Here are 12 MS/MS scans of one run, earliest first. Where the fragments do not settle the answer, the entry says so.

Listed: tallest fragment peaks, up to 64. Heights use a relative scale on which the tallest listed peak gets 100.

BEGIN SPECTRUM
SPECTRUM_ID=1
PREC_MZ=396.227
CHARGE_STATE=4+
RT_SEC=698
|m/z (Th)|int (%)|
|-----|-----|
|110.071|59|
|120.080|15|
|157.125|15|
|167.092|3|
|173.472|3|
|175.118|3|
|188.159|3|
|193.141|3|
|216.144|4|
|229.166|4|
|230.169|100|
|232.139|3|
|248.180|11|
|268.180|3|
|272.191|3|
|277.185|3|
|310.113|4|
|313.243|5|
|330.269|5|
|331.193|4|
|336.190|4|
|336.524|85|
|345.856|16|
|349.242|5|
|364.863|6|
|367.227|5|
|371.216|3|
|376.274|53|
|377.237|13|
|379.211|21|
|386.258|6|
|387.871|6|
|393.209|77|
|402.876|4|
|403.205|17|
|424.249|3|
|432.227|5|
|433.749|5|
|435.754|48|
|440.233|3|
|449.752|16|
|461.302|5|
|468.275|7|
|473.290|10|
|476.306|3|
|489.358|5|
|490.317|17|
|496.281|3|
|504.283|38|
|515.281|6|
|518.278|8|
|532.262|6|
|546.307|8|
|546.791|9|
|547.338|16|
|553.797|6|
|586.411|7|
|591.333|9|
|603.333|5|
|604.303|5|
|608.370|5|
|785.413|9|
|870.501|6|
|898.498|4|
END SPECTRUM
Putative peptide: [+229.1629]-FVDH[+57.0215]LHGNK[+229.1629] (90%)
Bonds covered: 8 of 8; Protein match: Probable alpha/beta-glucosidase agdC (CTHT_0050770, G0SD45); Position in protein: 346-354; Species: Chaetomium thermophilum; Order not fixed by the main ion series: none
Peaks accounted for:
| m/z | ion |
|---|---|
| 110.071 | H immonium |
| 120.080 | F immonium |
| 230.169 | tag ion |
| 310.113 | DH[+57.0215] internal |
| 331.193 | y6+++ |
| 345.856 | b6+++ |
| 349.242 | a1 |
| 364.863 | b7+++ |
| 376.274 | y1 |
| 377.237 | b1 |
| 393.209 | b4++ |
| 402.876 | b8+++ |
| 449.752 | b5++ |
| 473.290 | y2-NH3 |
| 476.306 | b2 |
| 490.317 | y2 |
| 496.281 | y6++ |
| 518.278 | b6++ |
| 546.791 | b7++ |
| 547.338 | y3 |
| 553.797 | y7++ |
| 591.333 | b3 |
| 603.333 | y8++ |
| 785.413 | b4 |
| 870.501 | a5 |
| 898.498 | b5 |

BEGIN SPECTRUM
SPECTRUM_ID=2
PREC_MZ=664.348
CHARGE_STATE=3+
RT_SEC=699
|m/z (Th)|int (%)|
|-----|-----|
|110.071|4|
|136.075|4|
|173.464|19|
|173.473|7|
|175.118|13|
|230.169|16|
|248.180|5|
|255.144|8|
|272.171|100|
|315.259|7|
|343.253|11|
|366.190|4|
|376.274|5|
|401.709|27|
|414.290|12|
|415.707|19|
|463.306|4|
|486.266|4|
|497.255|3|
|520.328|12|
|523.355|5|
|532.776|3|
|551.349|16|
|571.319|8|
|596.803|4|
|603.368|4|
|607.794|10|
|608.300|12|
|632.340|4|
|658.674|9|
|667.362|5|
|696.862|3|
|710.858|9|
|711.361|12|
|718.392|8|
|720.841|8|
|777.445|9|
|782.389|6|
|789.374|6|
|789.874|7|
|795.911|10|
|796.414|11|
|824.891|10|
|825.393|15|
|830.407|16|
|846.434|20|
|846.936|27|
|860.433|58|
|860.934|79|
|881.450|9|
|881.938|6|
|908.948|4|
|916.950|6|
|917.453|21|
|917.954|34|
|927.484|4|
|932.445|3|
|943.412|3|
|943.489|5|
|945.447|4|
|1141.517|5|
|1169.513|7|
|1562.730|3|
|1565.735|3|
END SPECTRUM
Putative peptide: no peptide assigned

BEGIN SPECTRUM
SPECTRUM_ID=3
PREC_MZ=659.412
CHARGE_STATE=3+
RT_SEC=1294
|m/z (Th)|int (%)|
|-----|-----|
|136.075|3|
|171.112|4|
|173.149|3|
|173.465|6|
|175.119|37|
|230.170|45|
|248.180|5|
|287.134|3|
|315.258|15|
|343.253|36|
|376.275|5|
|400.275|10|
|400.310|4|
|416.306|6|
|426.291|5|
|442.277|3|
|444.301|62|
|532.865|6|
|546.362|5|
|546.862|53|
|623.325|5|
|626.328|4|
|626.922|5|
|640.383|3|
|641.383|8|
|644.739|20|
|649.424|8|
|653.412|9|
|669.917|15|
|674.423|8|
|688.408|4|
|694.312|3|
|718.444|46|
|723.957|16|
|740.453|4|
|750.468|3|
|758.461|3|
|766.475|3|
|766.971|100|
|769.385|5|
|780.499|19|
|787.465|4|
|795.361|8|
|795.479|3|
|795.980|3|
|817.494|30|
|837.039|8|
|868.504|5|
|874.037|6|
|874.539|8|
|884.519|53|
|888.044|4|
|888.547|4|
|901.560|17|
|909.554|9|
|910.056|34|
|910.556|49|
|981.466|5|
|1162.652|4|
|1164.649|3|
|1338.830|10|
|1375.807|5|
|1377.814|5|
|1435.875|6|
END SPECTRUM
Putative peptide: [+229.1629]-LTPPPK[+229.1629]PGTVLLER (99%)
Bonds covered: 11 of 13; Protein match: Uncharacterized protein (CTHT_0002540, G0RZD1); Position in protein: 58-71; Species: Chaetomium thermophilum; Order not fixed by the main ion series: P5-K6, G8-T9
Peaks accounted for:
| m/z | ion |
|---|---|
| 175.119 | y1 |
| 230.170 | tag ion |
| 287.134 | y2-NH3 |
| 315.258 | a1 |
| 343.253 | b1 |
| 416.306 | a2 |
| 426.291 | b2-H2O |
| 444.301 | b2 |
| 546.862 | b6++ |
| 649.424 | PPPK[+229.1629] internal |
| 653.412 | precursor-H2O+++ |
| 669.917 | y10++ |
| 674.423 | b9++ |
| 718.444 | y11++ |
| 723.957 | b10++ |
| 758.461 | y12-NH3++ |
| 766.971 | y12++ |
| 780.499 | b11++ |
| 787.465 | y7 |
| 817.494 | y13++ |
| 837.039 | b12++ |
| 884.519 | y8 |
| 901.560 | b13++ |
| 1338.830 | y10 |
| 1435.875 | y11 |

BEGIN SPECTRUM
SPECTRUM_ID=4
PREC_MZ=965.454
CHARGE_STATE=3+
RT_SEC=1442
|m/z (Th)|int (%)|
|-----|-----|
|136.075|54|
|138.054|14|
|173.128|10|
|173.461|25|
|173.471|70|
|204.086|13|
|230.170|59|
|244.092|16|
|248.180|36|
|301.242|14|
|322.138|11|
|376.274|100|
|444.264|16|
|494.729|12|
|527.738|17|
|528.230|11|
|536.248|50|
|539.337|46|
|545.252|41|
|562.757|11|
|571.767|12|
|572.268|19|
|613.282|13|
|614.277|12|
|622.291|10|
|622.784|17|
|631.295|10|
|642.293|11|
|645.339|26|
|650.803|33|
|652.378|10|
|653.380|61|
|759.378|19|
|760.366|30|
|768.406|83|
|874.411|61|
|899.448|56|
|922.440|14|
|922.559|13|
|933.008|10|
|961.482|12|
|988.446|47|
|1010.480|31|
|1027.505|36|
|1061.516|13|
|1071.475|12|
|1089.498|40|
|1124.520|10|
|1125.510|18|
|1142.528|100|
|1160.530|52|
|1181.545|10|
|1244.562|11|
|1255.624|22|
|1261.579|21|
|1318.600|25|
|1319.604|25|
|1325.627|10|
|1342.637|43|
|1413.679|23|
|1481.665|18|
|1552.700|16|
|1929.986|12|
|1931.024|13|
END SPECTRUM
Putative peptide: [+229.1629]-VDSNN[+0.9840]NNTATGYASLDQMDNYK[+229.1629] (50%) / [+229.1629]-VDSNNN[+0.9840]NTATGYASLDQMDNYK[+229.1629] (45%)
Positional isomers that this scan does not fully resolve.
Protein match: MARVEL domain-containing protein (CTHT_0065350, G0SG78); Position in protein: 249-270; Species: Chaetomium thermophilum
Peaks accounted for (first sequence):
| m/z | ion |
|---|---|
| 136.075 | Y immonium |
| 230.170 | tag ion |
| 244.092 | DQ internal |
| 301.242 | a1 |
| 322.138 | TGY internal |
| 376.274 | y1 |
| 444.264 | b2 |
| 539.337 | y2 |
| 562.757 | y7-H2O++ |
| 571.767 | y7++ |
| 645.339 | b4 |
| 653.380 | y3 |
| 760.366 | b5 |
| 768.406 | y4 |
| 874.411 | b6 |
| 899.448 | y5 |
| 988.446 | b7 |
| 1010.480 | y6-NH3 |
| 1027.505 | y6 |
| 1071.475 | b8-H2O |
| 1089.498 | b8 |
| 1124.520 | y7-H2O |
| 1125.510 | y18++ |
| 1142.528 | y7 |
| 1160.530 | b9 |
| 1244.562 | b10-NH3 |
| 1255.624 | y8 |
| 1261.579 | b10 |
| 1318.600 | b11 |
| 1319.604 | b11 13C |
| 1325.627 | y9-NH3 |
| 1342.637 | y9 |
| 1413.679 | y10 |
| 1481.665 | b12 |
| 1552.700 | b13 |

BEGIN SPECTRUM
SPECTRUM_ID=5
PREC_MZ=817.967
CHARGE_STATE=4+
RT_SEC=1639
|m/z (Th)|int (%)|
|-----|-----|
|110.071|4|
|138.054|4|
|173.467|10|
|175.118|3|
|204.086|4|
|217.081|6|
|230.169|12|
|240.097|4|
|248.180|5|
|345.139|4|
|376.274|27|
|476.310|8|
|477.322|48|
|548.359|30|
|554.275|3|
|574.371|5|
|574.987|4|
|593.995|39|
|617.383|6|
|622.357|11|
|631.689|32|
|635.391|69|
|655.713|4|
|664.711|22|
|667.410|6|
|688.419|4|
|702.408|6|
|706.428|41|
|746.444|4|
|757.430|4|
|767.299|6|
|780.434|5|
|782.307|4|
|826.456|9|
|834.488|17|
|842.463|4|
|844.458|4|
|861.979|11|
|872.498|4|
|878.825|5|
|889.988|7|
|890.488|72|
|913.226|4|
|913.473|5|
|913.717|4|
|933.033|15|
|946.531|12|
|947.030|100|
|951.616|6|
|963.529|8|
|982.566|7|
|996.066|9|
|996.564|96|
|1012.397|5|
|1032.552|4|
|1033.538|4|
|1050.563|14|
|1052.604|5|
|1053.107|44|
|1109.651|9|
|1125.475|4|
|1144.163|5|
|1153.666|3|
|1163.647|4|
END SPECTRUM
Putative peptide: [+229.1629]-VQHK[+229.1629]PVWGTC[+57.0215]AGLVLLSEQASATK[+229.1629] picked at isotope +1 (99%)
Bonds covered: 18 of 23; Protein match: glutaminase (CTHT_0037180, G0S7W0); Position in protein: 88-111; Species: Chaetomium thermophilum; Order not fixed by the main ion series: V1-K4, P5-V6, G8-T9
Peaks accounted for:
| m/z | ion |
|---|---|
| 110.071 | H immonium |
| 217.081 | SE internal |
| 230.169 | tag ion |
| 345.139 | SEQ internal |
| 376.274 | y1 |
| 476.310 | b4++ |
| 477.322 | y2 |
| 548.359 | y3 |
| 574.371 | b6++ |
| 574.987 | b11+++ |
| 593.995 | b12+++ |
| 617.383 | y4-H2O |
| 631.689 | b13+++ |
| 635.391 | y4 |
| 664.711 | b14+++ |
| 667.410 | b7++ |
| 688.419 | y5-H2O |
| 702.408 | b15+++ |
| 706.428 | y5 |
| 746.444 | b9++ |
| 826.456 | b10++ |
| 834.488 | y6 |
| 861.979 | b11++ |
| 890.488 | b12++ |
| 947.030 | b13++ |
| 951.616 | b4 |
| 963.529 | y7 |
| 996.564 | b14++ |
| 1032.552 | y8-H2O |
| 1033.538 | y8-NH3 |
| 1050.563 | y8 |
| 1053.107 | b15++ |
| 1109.651 | b16++ |
| 1144.163 | b17-H2O++ |
| 1163.647 | y9 |

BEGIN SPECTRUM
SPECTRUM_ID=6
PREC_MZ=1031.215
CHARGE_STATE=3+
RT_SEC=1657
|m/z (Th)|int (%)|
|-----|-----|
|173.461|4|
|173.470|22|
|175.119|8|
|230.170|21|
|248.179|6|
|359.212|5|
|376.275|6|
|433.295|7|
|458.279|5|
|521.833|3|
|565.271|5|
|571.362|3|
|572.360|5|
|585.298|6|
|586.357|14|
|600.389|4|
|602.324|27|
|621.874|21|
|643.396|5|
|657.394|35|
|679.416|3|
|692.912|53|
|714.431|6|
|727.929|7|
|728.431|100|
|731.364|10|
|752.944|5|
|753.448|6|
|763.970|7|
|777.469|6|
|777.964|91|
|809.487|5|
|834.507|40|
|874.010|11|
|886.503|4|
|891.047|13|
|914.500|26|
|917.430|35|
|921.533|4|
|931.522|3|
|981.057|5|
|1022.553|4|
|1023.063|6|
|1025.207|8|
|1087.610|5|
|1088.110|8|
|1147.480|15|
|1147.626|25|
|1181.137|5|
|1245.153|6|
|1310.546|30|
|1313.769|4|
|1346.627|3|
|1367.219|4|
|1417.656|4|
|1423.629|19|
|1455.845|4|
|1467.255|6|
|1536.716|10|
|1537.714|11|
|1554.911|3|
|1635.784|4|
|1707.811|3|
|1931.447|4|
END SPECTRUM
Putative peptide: [+229.1629]-EVIK[+229.1629]NEAAAAVILYDDGEEPGSSVR picked at isotope +1 (99%)
Bonds covered: 17 of 24; Protein match: Conidiophore development protein hymA (CTHT_0007370, G0RYP0); Position in protein: 165-189; Species: Chaetomium thermophilum; Order not fixed by the main ion series: K4-N5, G17-E18, P20-V24
Peaks accounted for:
| m/z | ion |
|---|---|
| 175.119 | y1 |
| 230.170 | tag ion |
| 359.212 | b1 |
| 458.279 | b2 |
| 521.833 | b5++ |
| 571.362 | b3 |
| 572.360 | b3 13C |
| 585.298 | y6-NH3 |
| 586.357 | b6++ |
| 602.324 | y6 |
| 621.874 | b7++ |
| 657.394 | b8++ |
| 692.912 | b9++ |
| 714.431 | IK[+229.1629]NE internal |
| 728.431 | b10++ |
| 731.364 | y7 |
| 777.964 | b11++ |
| 834.507 | b12++ |
| 891.047 | b13++ |
| 917.430 | y9 |
| 1025.207 | precursor-NH3+++ |
| 1087.610 | b16++ |
| 1088.110 | b16++ 13C |
| 1147.480 | y11 |
| 1245.153 | b19++ |
| 1310.546 | y12 |
| 1313.769 | b8 |
| 1423.629 | y13 |
| 1455.845 | b10 |
| 1536.716 | y14 |
| 1537.714 | y14 13C |
| 1554.911 | b11 |
| 1635.784 | y15 |

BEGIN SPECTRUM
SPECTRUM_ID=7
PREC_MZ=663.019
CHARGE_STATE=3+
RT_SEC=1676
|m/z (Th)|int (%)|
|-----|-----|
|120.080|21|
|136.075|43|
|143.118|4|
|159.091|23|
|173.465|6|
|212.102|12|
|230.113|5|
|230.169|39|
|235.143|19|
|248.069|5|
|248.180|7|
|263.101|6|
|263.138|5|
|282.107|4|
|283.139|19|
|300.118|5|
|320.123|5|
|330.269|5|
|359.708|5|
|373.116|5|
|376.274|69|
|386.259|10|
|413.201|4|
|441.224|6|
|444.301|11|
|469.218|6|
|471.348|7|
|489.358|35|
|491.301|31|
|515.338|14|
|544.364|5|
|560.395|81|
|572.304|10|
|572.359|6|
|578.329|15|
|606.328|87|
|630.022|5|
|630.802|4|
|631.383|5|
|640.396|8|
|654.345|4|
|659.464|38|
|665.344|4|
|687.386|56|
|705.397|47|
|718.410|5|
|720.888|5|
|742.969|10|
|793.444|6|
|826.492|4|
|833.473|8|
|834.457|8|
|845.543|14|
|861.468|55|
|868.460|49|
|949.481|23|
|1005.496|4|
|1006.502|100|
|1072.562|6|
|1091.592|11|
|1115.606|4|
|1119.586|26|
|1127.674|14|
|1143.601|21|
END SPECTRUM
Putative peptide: [+229.1629]-TIAGDFN[+0.9840]GIYVDDK[+229.1629] (99%)
Bonds covered: 12 of 13; Protein match: Putative ATP-binding cassette (ABC) transporter protein (CTHT_0046530, G0S9N5); Position in protein: 245-258; Species: Chaetomium thermophilum; Order not fixed by the main ion series: T1-I2
Peaks accounted for:
| m/z | ion |
|---|---|
| 120.080 | F immonium |
| 136.075 | Y immonium |
| 230.169 | tag ion |
| 235.143 | YV-CO internal |
| 263.101 | DF internal |
| 263.138 | YV internal |
| 320.123 | GDF internal |
| 376.274 | y1 |
| 444.301 | b2 |
| 491.301 | y2 |
| 515.338 | b3 |
| 544.364 | a4 |
| 572.359 | b4 |
| 606.328 | y3 |
| 687.386 | b5 |
| 705.397 | y4 |
| 834.457 | b6 |
| 868.460 | y5 |
| 949.481 | b7 |
| 1006.502 | b8 |
| 1091.592 | a9 |
| 1119.586 | b9 |

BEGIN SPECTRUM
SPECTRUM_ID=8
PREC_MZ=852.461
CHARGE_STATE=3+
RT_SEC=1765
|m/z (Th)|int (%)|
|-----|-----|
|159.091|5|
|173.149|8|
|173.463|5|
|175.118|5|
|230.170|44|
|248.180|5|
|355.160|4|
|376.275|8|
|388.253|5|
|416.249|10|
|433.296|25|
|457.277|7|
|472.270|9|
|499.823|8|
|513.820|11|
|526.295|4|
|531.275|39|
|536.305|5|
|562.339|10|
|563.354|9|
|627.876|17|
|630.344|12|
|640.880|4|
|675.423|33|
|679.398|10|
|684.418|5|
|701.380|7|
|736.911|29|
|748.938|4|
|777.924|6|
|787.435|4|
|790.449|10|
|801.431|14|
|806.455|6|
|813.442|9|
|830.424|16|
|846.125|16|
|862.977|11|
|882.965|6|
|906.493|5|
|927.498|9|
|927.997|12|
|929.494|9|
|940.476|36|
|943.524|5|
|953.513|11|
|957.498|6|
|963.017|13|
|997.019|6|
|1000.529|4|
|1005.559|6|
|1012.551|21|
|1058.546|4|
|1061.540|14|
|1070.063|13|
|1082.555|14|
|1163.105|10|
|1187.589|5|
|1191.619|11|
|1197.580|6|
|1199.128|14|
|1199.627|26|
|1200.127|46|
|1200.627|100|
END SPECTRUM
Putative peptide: [+229.1629]-WDVAEVAK[+229.1629]DEYDLEGK[+229.1629] picked at isotope +1 (99%)
Bonds covered: 15 of 15; Protein match: Formate dehydrogenase (FDH, G0SGU4); Position in protein: 151-166; Species: Chaetomium thermophilum; Order not fixed by the main ion series: none
Peaks accounted for:
| m/z | ion |
|---|---|
| 159.091 | W immonium |
| 230.170 | tag ion |
| 376.275 | y1 |
| 388.253 | a1 |
| 416.249 | b1 |
| 433.296 | y2 |
| 531.275 | b2 |
| 562.339 | y3 |
| 630.344 | b3 |
| 675.423 | y4 |
| 679.398 | b8++ |
| 701.380 | b4 |
| 736.911 | b9++ |
| 777.924 | y9++ |
| 790.449 | y5 |
| 801.431 | b10++ |
| 813.442 | y10++ |
| 830.424 | b5 |
| 846.125 | precursor-H2O+++ |
| 862.977 | y11++ |
| 882.965 | b11++ |
| 927.498 | y12++ |
| 927.997 | y12++ 13C |
| 929.494 | b6 |
| 940.476 | b12++ |
| 953.513 | y6 |
| 963.017 | y13++ |
| 997.019 | b13++ |
| 1000.529 | b7 |
| 1012.551 | y14++ |
| 1061.540 | b14++ |
| 1070.063 | y15++ |
| 1082.555 | y7 |
| 1197.580 | y8 |

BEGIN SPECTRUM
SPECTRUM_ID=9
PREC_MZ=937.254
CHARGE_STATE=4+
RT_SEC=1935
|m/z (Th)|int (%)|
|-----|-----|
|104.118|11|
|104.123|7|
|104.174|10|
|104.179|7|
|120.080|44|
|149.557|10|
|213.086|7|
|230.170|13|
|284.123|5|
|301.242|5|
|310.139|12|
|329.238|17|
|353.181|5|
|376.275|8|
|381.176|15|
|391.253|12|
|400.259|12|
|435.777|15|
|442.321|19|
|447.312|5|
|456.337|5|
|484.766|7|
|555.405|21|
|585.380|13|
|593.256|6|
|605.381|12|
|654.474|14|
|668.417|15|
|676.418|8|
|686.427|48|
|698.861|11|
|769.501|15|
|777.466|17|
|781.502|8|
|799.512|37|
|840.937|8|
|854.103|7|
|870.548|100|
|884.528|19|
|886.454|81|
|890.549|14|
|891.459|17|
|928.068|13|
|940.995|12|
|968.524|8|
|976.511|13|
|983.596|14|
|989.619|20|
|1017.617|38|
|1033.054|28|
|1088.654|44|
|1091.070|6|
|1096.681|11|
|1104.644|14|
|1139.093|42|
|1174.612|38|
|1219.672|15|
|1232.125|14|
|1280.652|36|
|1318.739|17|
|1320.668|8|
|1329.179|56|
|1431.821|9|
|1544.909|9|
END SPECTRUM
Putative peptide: [+229.1629]-LLETIAFAPPDAPDLAVTGNIPTTEPTSPSRPAR picked at isotope +1 (99%)
Bonds covered: 18 of 33; Protein match: N-acetyltransferase-like protein (CTHT_0064840, G0SG30); Position in protein: 42-75; Species: Chaetomium thermophilum; Order not fixed by the main ion series: L1-L2, P13-D14, G19-I21, P22-E25, P26-R34
Peaks accounted for:
| m/z | ion |
|---|---|
| 120.080 | F immonium |
| 213.086 | PD internal |
| 230.170 | tag ion |
| 284.123 | PDA internal |
| 310.139 | PPD internal |
| 381.176 | APPD internal |
| 456.337 | b2 |
| 484.766 | y9++ |
| 585.380 | b3 |
| 593.256 | PPDAPD internal |
| 668.417 | b4-H2O |
| 686.427 | b4 |
| 698.861 | y13++ |
| 781.502 | b5-H2O |
| 799.512 | b5 |
| 840.937 | y16++ |
| 854.103 | y25+++ |
| 870.548 | b6 |
| 886.454 | y26+++ |
| 891.459 | y17++ |
| 940.995 | y18++ |
| 968.524 | y9 |
| 976.511 | y19++ |
| 989.619 | a7 |
| 1017.617 | b7 |
| 1033.054 | y20++ |
| 1088.654 | b8 |
| 1139.093 | y22++ |
| 1174.612 | y23++ |
| 1232.125 | y24++ |
| 1280.652 | y25++ |
| 1320.668 | y26-NH3++ |
| 1329.179 | y26++ |

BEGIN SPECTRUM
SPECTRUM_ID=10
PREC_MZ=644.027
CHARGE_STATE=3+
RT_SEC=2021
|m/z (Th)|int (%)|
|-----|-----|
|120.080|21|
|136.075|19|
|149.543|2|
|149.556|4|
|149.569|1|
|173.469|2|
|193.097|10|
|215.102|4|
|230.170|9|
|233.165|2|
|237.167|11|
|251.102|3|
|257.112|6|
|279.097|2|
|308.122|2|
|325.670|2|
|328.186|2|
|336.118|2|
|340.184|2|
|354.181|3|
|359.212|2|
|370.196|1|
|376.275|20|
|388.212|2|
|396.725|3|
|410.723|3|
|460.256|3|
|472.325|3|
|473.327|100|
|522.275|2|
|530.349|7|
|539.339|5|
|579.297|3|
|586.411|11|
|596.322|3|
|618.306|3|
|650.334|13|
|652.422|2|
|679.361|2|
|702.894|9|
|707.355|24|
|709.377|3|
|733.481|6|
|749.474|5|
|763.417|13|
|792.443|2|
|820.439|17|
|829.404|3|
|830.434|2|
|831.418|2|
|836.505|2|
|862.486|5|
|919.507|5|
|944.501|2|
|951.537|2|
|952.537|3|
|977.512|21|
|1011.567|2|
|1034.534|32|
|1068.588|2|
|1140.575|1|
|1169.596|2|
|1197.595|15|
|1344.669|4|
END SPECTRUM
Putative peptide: [+229.1629]-E[+57.0215]YQIVDYFLPK[+229.1629] (25%) / [+229.1629]-EYQIVD[+57.0215]YFLPK[+229.1629] (10%)
Positional isomers that this scan does not fully resolve.
Peaks accounted for (first sequence):
| m/z | ion |
|---|---|
| 120.080 | F immonium |
| 136.075 | Y immonium |
| 215.102 | VD internal |
| 230.170 | tag ion |
| 237.167 | y2++ |
| 251.102 | DY-CO internal |
| 279.097 | DY internal |
| 328.186 | IVD internal |
| 376.275 | y1 |
| 473.327 | y2 |
| 579.297 | b2 |
| 586.411 | y3 |
| 679.361 | a3 |
| 707.355 | b3 |
| 733.481 | y4 |
| 792.443 | a4 |
| 820.439 | b4 |
| 919.507 | b5 |
| 1011.567 | y6 |
| 1034.534 | b6 |
| 1169.596 | a7 |
| 1197.595 | b7 |
| 1344.669 | b8 |

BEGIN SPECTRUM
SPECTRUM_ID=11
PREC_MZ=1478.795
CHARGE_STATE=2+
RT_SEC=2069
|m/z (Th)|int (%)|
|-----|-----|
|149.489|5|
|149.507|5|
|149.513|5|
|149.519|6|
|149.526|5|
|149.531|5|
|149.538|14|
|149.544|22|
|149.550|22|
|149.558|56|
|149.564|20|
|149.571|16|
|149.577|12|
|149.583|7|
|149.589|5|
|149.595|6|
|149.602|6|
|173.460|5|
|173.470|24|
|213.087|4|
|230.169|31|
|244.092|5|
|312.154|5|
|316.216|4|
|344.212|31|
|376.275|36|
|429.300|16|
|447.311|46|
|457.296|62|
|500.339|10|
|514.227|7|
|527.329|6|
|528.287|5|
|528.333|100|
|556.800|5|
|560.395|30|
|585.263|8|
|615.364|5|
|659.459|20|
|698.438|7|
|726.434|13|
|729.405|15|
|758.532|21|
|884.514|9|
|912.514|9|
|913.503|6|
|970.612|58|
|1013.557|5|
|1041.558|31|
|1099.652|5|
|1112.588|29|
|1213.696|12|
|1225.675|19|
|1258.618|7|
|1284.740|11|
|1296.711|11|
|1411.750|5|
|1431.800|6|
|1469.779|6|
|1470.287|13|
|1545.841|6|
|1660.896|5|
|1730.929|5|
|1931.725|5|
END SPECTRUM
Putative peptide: [+229.1629]-NLAPTWEALAN[+0.9840]NFANEPDVVIAK[+229.1629] (60%) / [+229.1629]-NLAPTWEALANNFANEPDVVIAK[+229.1629] picked at isotope +1 (30%)
Either deamidation, or the instrument picked a heavier isotope.
Protein match: protein disulfide-isomerase (CTHT_0065740, G0SGB6); Position in protein: 175-197; Species: Chaetomium thermophilum
Peaks accounted for (first sequence):
| m/z | ion |
|---|---|
| 213.087 | PD internal |
| 230.169 | tag ion |
| 244.092 | NE internal |
| 312.154 | PDV internal |
| 316.216 | a1 |
| 344.212 | b1 |
| 376.275 | y1 |
| 429.300 | a2 |
| 447.311 | y2 |
| 457.296 | b2 |
| 500.339 | a3 |
| 514.227 | PTWE internal |
| 528.333 | b3 |
| 560.395 | y3 |
| 585.263 | PTWEA internal |
| 659.459 | y4 |
| 698.438 | a5 |
| 726.434 | b5 |
| 758.532 | y5 |
| 884.514 | a6 |
| 912.514 | b6 |
| 970.612 | y7 |
| 1013.557 | a7 |
| 1041.558 | b7 |
| 1099.652 | y8 |
| 1112.588 | b8 |
| 1213.696 | y9 |
| 1225.675 | b9 |
| 1284.740 | y10 |
| 1296.711 | b10 |
| 1411.750 | b11 |
| 1431.800 | y11 |
| 1469.779 | precursor-H2O++ |
| 1470.287 | precursor-NH3++ |
| 1545.841 | y12 |

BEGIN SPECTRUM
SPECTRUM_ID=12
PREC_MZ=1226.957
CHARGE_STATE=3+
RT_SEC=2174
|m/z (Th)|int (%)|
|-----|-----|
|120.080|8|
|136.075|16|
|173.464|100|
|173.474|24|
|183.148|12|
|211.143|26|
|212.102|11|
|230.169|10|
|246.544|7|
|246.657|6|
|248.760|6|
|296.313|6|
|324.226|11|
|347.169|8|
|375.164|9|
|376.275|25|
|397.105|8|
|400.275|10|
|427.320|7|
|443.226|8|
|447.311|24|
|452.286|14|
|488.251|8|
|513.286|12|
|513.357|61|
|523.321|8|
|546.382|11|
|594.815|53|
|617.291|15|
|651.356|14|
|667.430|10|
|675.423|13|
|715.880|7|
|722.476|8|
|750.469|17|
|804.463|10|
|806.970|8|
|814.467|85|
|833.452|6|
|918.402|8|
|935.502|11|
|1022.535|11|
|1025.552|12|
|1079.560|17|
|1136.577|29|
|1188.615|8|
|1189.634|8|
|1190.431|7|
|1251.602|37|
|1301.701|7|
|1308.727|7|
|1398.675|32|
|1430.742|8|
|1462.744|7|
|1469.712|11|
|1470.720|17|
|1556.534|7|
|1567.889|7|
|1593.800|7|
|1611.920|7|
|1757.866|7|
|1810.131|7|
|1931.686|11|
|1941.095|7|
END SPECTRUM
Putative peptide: [+229.1629]-GLLPGM[+15.9949]PNYLEYYPLLQAFN[+0.9840]GGSMEEVAK[+229.1629] picked at isotope +2 (90%)
Bonds covered: 21 of 28; Protein match: alpha-amylase (CTHT_0020660, G0S3D9); Position in protein: 269-297; Species: Chaetomium thermophilum; Order not fixed by the main ion series: G1-L2, P4-G5, P7-N8, Y13-Q17
Peaks accounted for:
| m/z | ion |
|---|---|
| 120.080 | F immonium |
| 136.075 | Y immonium |
| 183.148 | LP-CO internal |
| 211.143 | LP internal |
| 212.102 | PN internal |
| 230.169 | tag ion |
| 324.226 | LLP internal |
| 347.169 | QAF internal |
| 375.164 | PNY internal |
| 376.275 | y1 |
| 400.275 | b2 |
| 447.311 | y2 |
| 452.286 | PLLQ internal |
| 488.251 | PNYL internal |
| 513.357 | b3 |
| 523.321 | PLLQA internal |
| 546.382 | y3 |
| 617.291 | y10-H2O++ |
| 667.430 | b5 |
| 675.423 | y4 |
| 750.469 | b6-CH4SO |
| 804.463 | y5 |
| 814.467 | b6 |
| 935.502 | y6 |
| 1022.535 | y7 |
| 1025.552 | b8 |
| 1079.560 | y8 |
| 1136.577 | y9 |
| 1188.615 | b9 |
| 1251.602 | y10 |
| 1301.701 | b10 |
| 1398.675 | y11 |
| 1430.742 | b11 |
| 1469.712 | y12 |
| 1470.720 | y12 13C |
| 1593.800 | b12 |

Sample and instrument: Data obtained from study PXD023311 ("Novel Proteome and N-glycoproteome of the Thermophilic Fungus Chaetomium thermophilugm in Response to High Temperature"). The analysed material came from Thermochaetoides thermophila. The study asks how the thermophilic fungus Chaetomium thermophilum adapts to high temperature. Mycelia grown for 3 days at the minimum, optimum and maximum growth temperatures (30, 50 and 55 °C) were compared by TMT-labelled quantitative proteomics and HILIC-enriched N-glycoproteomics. Conditions of this sample: strain: CGMCC 3.17990; material: mycelium; medium: CCM medium; time: 3 days growth; temperature: 30, 50 and 55 °C mixed in one TMT set; fraction: 8. Proteolytic enzyme: trypsin. The measurements used Q Exactive Plus as the mass spectrometer and HCD for fragmentation.